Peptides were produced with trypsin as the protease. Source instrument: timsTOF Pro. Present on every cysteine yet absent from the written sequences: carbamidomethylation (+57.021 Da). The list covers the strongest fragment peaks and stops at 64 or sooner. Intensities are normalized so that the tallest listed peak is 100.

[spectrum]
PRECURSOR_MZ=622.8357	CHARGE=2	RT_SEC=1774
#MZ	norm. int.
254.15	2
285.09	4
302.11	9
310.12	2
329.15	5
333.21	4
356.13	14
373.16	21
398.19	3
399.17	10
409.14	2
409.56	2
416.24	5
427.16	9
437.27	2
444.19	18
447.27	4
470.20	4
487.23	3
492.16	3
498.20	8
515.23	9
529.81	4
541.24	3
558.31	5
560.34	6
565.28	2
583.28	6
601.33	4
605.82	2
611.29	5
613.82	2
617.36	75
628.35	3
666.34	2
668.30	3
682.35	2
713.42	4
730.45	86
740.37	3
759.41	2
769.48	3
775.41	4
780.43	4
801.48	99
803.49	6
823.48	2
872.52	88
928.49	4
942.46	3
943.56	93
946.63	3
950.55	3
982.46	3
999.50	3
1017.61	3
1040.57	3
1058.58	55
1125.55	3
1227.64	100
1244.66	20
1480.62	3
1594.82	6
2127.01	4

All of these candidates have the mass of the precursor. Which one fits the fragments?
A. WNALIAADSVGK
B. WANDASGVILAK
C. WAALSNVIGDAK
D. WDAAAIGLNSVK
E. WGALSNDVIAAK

D = WDAAAIGLNSVK. Matched b and y ions stand at 2 for A, 1 for B, 1 for C, 13 for D and 1 for E.

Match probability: 99%
Labelled peaks:
mz,ion
302.11,b2
329.15,internal DAAA
333.21,y3
373.16,b3
444.19,b4
487.23,a5
515.23,b5
560.34,y5
613.82,precursor-H2O 2+
617.36,y6
713.42,y7-NH3
730.45,y7
801.48,y8
872.52,y9
943.56,y10
982.46,b10-NH3
999.50,b10
1040.57,y11-H2O
1058.58,y11
1244.66,precursor